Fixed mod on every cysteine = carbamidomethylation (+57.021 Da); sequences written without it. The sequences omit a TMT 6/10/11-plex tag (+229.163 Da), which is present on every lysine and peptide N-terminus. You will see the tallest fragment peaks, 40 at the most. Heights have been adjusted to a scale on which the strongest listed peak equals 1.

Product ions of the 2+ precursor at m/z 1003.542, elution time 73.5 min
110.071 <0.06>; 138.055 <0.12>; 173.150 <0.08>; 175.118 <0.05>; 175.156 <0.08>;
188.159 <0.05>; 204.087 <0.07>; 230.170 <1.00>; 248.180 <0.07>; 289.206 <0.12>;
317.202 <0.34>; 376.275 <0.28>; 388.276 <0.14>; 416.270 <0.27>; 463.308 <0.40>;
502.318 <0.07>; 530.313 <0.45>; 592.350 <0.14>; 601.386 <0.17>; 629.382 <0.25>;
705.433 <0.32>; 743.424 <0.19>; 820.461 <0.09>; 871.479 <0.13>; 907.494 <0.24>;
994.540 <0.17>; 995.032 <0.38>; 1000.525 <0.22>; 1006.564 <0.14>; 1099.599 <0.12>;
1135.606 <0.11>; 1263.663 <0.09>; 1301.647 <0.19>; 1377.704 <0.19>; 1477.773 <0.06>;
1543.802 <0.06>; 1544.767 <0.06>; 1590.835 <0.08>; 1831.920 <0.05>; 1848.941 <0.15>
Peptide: SVNVNQEVSDLESK
Confidence: secure, 99%
Chemical formula: C79[13C]8H146N20[15N]2O31
Calculated monoisotopic mass: 2005.0733 Da
Explained intensity: 86%
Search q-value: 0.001
Protein: Complement C5 (A0A8C0P3T6)
Position in protein: 394-407
Species: Canis lupus
Observed mass: 2005.069 Da
Peptide ends: one end was not made by the enzyme
Residues whose order the peaks leave open: none
Interpreted peaks:
m/z 230.170: cleaved tag
m/z 289.206: a1
m/z 317.202: b1
m/z 376.275: y1
m/z 388.276: a2
m/z 416.270: b2
m/z 463.308: y2
m/z 502.318: a3
m/z 530.313: b3
m/z 592.350: y3
m/z 601.386: a4
m/z 629.382: b4
m/z 705.433: y4
m/z 743.424: b5
m/z 820.461: y5
m/z 871.479: b6
m/z 907.494: y6
m/z 994.540: prec-H2O++
m/z 995.032: prec-NH3++
m/z 1000.525: b7
m/z 1006.564: y7
m/z 1099.599: b8
m/z 1135.606: y8
m/z 1263.663: y9
m/z 1301.647: b10
m/z 1377.704: y10

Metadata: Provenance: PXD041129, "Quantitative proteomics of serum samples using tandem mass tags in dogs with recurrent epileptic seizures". This one is from Canis lupus. The digesting enzyme was trypsin. Spectra from Q Exactive.